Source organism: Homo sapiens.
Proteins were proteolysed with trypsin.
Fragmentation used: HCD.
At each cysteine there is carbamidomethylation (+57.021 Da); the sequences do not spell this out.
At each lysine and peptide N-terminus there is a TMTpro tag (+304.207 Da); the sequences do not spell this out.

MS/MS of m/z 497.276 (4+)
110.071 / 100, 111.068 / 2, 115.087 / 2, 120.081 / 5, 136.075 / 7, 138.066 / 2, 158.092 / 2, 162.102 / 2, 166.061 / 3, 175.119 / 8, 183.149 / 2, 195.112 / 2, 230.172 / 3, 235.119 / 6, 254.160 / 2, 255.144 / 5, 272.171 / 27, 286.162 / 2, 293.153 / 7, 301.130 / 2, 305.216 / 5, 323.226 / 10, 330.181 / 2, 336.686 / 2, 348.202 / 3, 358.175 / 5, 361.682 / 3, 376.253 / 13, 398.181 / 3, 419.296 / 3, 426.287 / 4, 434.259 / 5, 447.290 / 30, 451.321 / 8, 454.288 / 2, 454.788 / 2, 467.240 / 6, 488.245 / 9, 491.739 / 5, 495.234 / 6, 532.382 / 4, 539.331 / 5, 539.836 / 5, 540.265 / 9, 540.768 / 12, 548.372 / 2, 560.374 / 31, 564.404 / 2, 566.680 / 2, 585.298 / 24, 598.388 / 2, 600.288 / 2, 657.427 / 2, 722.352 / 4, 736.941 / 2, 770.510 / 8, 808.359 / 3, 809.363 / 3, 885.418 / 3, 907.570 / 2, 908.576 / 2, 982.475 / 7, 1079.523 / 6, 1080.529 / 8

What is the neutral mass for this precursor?
In daltons, 1985.075, from (m/z − 1.00728) × 4.

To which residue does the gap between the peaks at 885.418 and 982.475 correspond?
Gap: 97.057 | Match: proline (P) | Residue mass: 97.053

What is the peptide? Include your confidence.
AAIPLHPPYHPSEPR
Probability correct: 99%
Close rivals: n/a

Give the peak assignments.
110.071 = imm(H), 136.075 = imm(Y), 158.092 = y1-NH3, 175.119 = y1, 195.112 = internal PP, 235.119 = internal HP, 254.160 = y2-H2O, 255.144 = y2-NH3, 272.171 = y2, 293.153 = y5++, 301.130 = internal YH, 305.216 = intact tag, 348.202 = internal PLH, 358.175 = internal PPY, 361.682 = y6++, 376.253 = b1, 398.181 = internal PYH, 419.296 = a2, 447.290 = b2, 454.288 = b6++, 454.788 = b6++ isotope, 488.245 = y4, 491.739 = y8++, 495.234 = internal HPPY, 532.382 = a3, 540.265 = y9++, 560.374 = b3, 585.298 = y5, 600.288 = y10-NH3++, 657.427 = b4, 722.352 = y6, 770.510 = b5, 885.418 = y7, 907.570 = b6, 908.576 = b6 isotope, 982.475 = y8, 1079.523 = y9, 1080.529 = y9 isotope

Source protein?
Centrosomal protein of 95 kDa (CEP95, Q96GE4), residues 259 to 273.

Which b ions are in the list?
b1, b2, b3, b4, b5 and b6.